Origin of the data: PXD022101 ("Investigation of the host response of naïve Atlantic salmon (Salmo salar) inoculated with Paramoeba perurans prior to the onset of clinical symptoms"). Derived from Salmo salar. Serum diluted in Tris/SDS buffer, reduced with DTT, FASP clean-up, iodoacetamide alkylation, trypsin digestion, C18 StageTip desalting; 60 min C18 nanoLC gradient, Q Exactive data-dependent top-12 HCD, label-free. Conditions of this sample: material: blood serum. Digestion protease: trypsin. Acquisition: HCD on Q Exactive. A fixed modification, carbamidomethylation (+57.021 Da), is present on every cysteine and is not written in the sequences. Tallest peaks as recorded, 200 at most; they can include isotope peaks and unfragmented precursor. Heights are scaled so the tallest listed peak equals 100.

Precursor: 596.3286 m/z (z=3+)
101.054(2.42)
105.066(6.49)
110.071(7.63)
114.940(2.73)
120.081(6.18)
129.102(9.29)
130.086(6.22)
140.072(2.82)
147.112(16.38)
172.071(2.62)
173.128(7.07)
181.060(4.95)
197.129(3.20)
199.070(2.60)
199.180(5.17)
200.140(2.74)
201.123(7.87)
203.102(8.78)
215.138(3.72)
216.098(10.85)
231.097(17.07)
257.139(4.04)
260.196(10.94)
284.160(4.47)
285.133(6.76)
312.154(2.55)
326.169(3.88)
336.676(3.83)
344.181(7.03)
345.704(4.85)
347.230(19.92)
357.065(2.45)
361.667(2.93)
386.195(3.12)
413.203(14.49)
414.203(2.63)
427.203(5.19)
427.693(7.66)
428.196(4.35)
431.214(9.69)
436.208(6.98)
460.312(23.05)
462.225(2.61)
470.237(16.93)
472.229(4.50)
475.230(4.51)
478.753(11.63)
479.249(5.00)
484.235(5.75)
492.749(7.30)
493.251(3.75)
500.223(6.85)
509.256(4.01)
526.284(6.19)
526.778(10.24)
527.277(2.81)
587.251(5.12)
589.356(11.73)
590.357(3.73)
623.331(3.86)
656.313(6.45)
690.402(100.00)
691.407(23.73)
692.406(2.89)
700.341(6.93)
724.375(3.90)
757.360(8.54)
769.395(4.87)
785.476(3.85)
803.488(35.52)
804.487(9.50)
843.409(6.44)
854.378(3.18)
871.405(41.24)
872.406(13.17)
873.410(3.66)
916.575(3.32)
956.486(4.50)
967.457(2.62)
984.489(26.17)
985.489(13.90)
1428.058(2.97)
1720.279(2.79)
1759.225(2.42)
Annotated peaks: 110.07 immonium H, 120.08 immonium F, 129.10 y1-H2O, 130.09 y1-NH3, 147.11 y1, 172.07 internal-GN, 173.13 internal-SL-CO, 197.13 internal-IT-H2O, 199.07 b2-NH3, 201.12 internal-SL, 203.10 internal-TE-CO, 215.14 internal-IT, 216.10 b2, 231.10 internal-TE, 257.14 internal-FH-CO, 260.20 y2, 285.13 internal-FH, 326.17 internal-ITE-H2O, 344.18 internal-ITE, 345.70 y6²⁺, 347.23 y3, 427.20 b8-H2O²⁺, 427.69 b8-NH3²⁺, 428.20 b8-NH3²⁺+i, 431.21 internal-TELS, 436.21 b8²⁺, 460.31 y4, 472.23 a4, 484.24 b9-NH3²⁺, 492.75 b9²⁺, 493.25 b9²⁺+i, 500.22 b4, 587.25 b5, 589.36 y5, 590.36 y5+i, 690.40 y6, 691.41 y6+i, 692.41 y6+2i, 700.34 b6, 757.36 b7, 785.48 y7-H2O, 803.49 y7, 804.49 y7+i, 843.41 a8, 854.38 b8-NH3, 871.41 b8, 872.41 b8+i, 873.41 b8+2i, 916.58 y8, 967.46 b9-NH3, 984.49 b9, 985.49 b9+i
Proposed sequence: SQFHSLGNLITELSLK, probability 99%
Modified residues: none | Formula: C80H131N21O25 | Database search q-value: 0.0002 | Precursor neutral mass: 1785.964 Da | Order not shown by the fragments: S1-Q2, F3-H4